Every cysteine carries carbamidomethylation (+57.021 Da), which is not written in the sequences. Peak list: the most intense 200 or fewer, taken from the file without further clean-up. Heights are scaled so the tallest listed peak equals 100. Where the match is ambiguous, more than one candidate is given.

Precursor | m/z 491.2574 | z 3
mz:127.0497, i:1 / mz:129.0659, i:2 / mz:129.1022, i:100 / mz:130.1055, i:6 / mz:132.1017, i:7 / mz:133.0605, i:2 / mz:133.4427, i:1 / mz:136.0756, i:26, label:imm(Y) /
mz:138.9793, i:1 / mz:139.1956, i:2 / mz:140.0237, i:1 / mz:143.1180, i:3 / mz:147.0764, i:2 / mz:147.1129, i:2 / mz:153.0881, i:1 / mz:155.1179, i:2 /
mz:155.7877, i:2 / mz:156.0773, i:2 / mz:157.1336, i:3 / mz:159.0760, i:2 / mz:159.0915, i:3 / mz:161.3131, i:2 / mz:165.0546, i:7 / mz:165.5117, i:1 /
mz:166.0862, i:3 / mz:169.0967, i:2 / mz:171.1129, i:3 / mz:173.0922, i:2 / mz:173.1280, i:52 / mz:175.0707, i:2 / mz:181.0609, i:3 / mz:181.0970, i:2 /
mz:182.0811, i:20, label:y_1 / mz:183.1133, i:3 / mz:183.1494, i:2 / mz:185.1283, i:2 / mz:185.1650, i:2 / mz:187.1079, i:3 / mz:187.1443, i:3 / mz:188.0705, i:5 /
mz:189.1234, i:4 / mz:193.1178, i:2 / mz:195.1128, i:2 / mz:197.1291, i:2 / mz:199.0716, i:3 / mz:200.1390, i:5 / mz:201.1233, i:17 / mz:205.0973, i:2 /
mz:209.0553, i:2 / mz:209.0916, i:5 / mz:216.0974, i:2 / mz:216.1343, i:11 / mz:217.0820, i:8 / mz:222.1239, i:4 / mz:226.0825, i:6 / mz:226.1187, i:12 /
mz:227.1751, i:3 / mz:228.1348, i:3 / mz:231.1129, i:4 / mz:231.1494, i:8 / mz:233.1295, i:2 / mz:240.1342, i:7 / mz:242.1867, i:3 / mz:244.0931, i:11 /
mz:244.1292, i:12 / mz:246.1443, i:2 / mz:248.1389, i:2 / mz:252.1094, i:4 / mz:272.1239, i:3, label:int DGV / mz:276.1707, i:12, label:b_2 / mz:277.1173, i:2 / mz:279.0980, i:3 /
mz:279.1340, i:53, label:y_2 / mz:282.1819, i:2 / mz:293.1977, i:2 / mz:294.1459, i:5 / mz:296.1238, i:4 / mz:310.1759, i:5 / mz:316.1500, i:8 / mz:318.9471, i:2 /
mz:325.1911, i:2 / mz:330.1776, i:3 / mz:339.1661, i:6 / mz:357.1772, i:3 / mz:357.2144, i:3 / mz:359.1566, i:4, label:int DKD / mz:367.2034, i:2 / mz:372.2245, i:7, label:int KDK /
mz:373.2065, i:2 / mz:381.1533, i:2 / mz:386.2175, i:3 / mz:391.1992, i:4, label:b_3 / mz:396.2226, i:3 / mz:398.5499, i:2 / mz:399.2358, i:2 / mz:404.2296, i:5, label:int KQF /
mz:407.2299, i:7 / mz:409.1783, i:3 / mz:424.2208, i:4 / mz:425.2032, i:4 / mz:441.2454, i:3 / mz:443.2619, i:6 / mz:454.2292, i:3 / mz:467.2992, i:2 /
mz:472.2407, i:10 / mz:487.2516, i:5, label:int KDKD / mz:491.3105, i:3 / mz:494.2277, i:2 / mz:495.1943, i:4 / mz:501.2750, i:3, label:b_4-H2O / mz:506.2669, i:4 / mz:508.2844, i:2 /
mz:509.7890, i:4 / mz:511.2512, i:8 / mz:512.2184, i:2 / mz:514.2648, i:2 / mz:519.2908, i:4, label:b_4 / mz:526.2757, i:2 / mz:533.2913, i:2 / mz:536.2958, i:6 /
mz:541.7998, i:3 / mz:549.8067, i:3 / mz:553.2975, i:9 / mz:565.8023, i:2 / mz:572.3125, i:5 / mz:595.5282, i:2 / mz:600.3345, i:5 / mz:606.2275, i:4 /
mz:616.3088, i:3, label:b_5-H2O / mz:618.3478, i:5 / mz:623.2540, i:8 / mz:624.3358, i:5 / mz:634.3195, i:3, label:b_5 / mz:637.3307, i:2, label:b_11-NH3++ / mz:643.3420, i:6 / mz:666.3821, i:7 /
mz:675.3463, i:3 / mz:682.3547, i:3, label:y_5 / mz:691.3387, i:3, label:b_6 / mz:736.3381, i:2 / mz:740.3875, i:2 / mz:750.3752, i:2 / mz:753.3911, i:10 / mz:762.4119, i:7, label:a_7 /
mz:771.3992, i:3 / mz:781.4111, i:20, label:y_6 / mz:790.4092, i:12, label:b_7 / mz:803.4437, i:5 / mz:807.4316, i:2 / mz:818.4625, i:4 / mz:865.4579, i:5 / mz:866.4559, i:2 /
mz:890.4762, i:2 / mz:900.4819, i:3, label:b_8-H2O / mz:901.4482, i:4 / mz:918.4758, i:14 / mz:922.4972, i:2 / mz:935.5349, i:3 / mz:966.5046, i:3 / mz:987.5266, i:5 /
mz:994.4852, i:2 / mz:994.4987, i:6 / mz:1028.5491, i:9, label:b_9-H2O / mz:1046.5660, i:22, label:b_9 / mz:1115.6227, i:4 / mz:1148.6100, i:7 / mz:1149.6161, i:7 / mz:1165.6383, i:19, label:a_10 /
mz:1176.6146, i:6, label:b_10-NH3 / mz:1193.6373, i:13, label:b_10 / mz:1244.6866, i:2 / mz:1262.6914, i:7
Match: FKDKDGVKQFPY
Estimated confidence: 98%
PTMs: none; Theoretical neutral mass: 1470.7507 Da; Share of listed intensity explained: 28%; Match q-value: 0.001; Order not fixed by the main ion series: F1-K2, K8-Q9

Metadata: In terms of species, the sample is from Caenorhabditis elegans. Sample conditions: strain: syp-4::ha(ie29); gfp::cosa-1(meIs8); genotype: HA-tagged SYP-4, GFP-tagged COSA-1; material: meiotic nuclei from germline; time: young adult (48 hours after L1); medium: peptone-enriched nematode growth medium with E. coli OP50; treatment: bait: anti-HA antibody (SYP-4::HA); extract: anti-HA immunoprecipitation, in-gel digestion. Proteins were cut into peptides with chymotrypsin.